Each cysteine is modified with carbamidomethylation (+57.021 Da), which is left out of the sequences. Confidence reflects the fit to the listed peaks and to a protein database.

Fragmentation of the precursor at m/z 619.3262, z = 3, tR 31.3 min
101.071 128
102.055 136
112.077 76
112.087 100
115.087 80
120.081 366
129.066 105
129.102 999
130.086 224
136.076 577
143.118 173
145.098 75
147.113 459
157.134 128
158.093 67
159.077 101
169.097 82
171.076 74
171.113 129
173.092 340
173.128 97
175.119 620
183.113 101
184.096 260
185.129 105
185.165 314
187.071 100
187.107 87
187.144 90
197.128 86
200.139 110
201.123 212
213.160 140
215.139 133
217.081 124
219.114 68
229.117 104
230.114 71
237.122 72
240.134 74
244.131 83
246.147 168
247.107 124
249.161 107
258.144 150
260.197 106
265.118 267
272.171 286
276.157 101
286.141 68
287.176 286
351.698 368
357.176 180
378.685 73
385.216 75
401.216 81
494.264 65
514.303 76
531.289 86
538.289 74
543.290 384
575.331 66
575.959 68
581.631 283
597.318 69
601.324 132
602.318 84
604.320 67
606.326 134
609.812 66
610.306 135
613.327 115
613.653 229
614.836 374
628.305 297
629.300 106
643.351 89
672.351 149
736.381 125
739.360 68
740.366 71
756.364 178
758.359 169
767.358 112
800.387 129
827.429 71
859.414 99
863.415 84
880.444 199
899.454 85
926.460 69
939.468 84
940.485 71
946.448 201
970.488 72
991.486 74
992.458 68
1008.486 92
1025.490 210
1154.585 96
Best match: LN(+0.98)RQN(+0.98)QIAVDEIRER
Confidence: 0.95
Modified residues: deamidation on N2 and deamidation on N5
Formula: C76H130N26O28
Calculated mass: 1854.9548 Da
Error: +1.1 ppm
Bond coverage: 11 of 14
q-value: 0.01
Labelled peaks: 175.119 y1+, 287.176 y4++, 351.698 y5++, 494.264 y8++, 614.836 y10++, 672.351 y11++, 736.381 y12++, 543.290 y13+++, 581.631 y14+++, 229.117 b2+, 385.216 b3+, 628.305 b5+, 756.364 b6+, 378.685 b6++, 940.485 b8+, 1154.585 b10+, 158.093 y1-NH3+, 800.387 y6-NH3+, 899.454 y7-NH3+, 970.488 y8-NH3+, 606.326 y10-NH3++, 201.123 a2+, 613.327 precursor-H2O+++, 613.653 precursor-NH3+++, 286.141 int AVD, 357.176 int N(+0.98)QI, 101.071 Imm-Q, 102.055 Imm-E, 112.087 Imm-R-NH3

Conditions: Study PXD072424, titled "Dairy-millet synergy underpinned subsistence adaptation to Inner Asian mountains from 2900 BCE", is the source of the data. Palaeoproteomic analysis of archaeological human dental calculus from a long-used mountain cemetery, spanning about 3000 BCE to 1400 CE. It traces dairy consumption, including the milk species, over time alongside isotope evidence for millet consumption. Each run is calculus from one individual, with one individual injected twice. Sample conditions: organism: Homo sapiens; material: dental calculus; extract: EDTA demineralization, FASP tryptic digest. Cleavage enzyme: trypsin. Data were collected on Q Exactive HF.